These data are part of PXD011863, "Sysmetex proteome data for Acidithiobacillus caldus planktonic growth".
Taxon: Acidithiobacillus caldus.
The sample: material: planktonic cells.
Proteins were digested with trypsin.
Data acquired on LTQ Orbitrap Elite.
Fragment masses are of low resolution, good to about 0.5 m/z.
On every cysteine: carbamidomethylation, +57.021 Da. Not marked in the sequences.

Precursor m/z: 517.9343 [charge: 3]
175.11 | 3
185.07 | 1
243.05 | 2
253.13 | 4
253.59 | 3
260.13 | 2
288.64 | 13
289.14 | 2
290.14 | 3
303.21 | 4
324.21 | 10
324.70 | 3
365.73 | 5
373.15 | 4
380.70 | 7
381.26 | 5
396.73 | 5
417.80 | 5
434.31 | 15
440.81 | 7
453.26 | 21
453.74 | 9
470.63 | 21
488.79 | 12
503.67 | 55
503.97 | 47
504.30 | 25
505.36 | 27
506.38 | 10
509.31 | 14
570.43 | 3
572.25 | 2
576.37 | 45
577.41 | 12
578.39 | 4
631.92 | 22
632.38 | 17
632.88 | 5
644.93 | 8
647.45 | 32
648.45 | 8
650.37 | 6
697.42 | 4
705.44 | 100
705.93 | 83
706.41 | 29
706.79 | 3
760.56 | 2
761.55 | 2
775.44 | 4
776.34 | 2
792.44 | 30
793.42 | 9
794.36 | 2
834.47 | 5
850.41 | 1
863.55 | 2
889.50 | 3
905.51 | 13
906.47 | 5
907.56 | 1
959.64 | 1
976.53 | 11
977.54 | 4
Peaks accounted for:
m/z 175.11: y1+
m/z 303.21: y2+
m/z 434.31: y3+
m/z 505.36: y4+
m/z 576.37: y5+
m/z 288.64: y5++
m/z 647.45: y6+
m/z 324.21: y6++
m/z 760.56: y7+
m/z 380.70: y7++
m/z 889.50: y8+
m/z 631.92: y11++
m/z 705.44: y12++
m/z 470.63: y12+++
m/z 290.14: b2+
m/z 792.44: b6+
m/z 396.73: b6++
m/z 905.51: b7+
m/z 453.26: b7++
m/z 976.53: b8+
m/z 488.79: b8++
m/z 506.38: y4+ iso1
m/z 577.41: y5+ iso1
m/z 648.45: y6+ iso1
m/z 793.42: b6+ iso1
m/z 906.47: b7+ iso1
m/z 977.54: b8+ iso1
Top hit: (+43.01)-VFGRCELAAAMKR
Reliability: 90%
Alternative assignments: none found
Modifications: carbamylation on the N-terminus | Molecular formula: C65H110N22O18S2 | Calculated mass: 1550.7810 Da | Explained intensity: 54% | Bond coverage: 10 of 12 | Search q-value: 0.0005 | Protein match: Lysozyme C (LYZ, P00698) | Location: 20-32 | Protein's organism: Gallus gallus | Order not shown by the fragments: G3-C5